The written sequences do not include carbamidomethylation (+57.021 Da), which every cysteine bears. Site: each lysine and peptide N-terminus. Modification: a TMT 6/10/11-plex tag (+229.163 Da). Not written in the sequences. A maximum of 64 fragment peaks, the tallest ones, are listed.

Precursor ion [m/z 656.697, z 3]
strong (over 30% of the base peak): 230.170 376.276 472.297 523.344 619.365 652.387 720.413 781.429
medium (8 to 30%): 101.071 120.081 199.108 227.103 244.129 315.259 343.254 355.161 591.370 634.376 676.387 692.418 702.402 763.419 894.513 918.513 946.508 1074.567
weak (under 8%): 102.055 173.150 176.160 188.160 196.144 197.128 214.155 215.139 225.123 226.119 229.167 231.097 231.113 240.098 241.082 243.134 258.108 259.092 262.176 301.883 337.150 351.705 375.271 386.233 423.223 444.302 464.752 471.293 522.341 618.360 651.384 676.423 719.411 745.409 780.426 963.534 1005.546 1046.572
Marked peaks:
y1 +K	376.276
y2 +F	523.344
y2++	262.176
y3 +E	652.387
y4 +E	781.429
y5 +I	894.513
b1 +I	343.254
b2 +E	472.297
b3 +F	619.365
b4 +T	720.413
b6 +PE	946.508
b7 +Q	1074.567
y3-H2O	634.376
y4-H2O	763.419
y6-NH3	1005.546
b4-H2O	702.402
a1	315.259
a2	444.302
a3	591.370
a4	692.418
a6	918.513
a7	1046.572
TP internal	199.108
IE-CO internal	215.139
IE-H2O internal	225.123
PE internal	227.103
EE-CO internal	231.097
EQ-H2O internal	240.098
EE-H2O internal	241.082
IE internal	243.134
EQ internal	258.108
EE internal	259.092
PEQ-H2O internal	337.150
PEQ internal	355.161
imm. Q	101.071
imm. E	102.055
imm. F	120.081
cleaved tag	230.170
Candidate: IEFTPEQIEEFK
Estimated probability: 99%
Intensity explained: 87%
Backbone bonds with an ion: 10 of 11
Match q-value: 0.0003
Protein's organism: Mus musculus
Observed mass: 1967.069 Da
Order not fixed by the main ion series: P5-E6

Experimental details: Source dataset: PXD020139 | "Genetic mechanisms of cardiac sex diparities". The specimen is from Mus musculus. Experimental condition: material: heart; mixed conditions: sexes and strains or genotypes in one TMT set; fraction: 3. Peptides were produced with trypsin as the protease. Spectra were acquired by HCD fragmentation; the instrument was Q Exactive HF.